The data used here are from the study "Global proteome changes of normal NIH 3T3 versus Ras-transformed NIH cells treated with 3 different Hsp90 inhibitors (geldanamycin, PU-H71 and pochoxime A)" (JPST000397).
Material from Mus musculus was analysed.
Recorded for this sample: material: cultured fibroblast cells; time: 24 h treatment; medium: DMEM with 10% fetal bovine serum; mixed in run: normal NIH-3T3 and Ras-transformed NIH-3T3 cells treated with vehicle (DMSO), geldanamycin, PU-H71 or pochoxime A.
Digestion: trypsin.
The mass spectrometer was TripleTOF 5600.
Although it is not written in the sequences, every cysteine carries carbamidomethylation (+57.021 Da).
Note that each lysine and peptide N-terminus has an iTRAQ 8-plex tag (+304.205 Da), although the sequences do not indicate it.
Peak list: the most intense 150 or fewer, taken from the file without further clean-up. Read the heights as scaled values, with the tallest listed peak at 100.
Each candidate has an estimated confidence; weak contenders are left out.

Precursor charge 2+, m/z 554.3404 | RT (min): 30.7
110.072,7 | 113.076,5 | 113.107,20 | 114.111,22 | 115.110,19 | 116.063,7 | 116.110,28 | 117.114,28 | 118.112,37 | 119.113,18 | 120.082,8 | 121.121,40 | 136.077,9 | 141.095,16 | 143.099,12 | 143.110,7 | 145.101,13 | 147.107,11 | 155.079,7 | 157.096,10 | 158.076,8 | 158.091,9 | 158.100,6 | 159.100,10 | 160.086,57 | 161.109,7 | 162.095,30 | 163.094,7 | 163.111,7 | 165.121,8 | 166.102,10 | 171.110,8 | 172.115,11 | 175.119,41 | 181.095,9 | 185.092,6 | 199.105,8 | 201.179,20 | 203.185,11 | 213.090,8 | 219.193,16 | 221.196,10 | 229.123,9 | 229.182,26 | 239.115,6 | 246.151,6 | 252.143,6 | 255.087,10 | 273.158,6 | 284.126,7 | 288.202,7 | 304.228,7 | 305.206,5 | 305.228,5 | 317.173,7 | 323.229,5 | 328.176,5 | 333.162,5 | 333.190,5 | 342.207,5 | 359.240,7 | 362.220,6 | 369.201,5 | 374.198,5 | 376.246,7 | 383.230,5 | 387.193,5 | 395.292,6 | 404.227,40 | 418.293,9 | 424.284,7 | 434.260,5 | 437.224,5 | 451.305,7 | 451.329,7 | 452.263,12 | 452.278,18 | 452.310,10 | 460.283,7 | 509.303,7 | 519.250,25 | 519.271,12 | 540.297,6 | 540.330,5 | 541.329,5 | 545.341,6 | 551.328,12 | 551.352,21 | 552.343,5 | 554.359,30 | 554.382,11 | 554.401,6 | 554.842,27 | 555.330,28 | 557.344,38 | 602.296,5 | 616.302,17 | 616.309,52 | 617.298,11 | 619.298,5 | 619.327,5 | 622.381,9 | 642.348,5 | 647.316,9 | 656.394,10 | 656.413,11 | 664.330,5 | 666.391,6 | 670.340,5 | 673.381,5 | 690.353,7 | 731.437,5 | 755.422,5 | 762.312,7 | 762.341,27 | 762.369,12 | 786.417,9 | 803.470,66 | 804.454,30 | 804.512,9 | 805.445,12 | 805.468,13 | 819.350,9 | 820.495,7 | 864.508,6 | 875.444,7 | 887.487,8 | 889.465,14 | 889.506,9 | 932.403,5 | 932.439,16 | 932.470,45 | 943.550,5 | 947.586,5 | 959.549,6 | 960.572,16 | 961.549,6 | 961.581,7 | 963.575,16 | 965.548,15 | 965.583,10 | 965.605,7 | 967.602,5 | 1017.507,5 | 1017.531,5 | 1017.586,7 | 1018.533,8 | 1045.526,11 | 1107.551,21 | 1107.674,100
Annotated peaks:
y1+ 175.119
y2+ 288.202
y3+ 359.240
y4+ 460.283
y5+ 557.344
y6+ 656.413
b1+ 452.278
b2+ 551.352
b5+ 820.495
y1-NH3+ 158.091
b4-H2O+ 731.437
a1+ 424.284
parent-H2O++ 545.341
tag reporter 113.107
tag reporter 114.111
tag reporter 115.110
tag reporter 116.110
tag reporter 117.114
tag reporter 118.112
tag reporter 119.113
tag reporter 121.121
Proposed sequence: FVPTALR, 0.90
Modifications: only the fixed ones
Calculated mass: 1106.6755 Da
Intensity explained: 21%
Cleavages seen: 6 of 6
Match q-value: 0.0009
Neutral mass: 1106.666 Da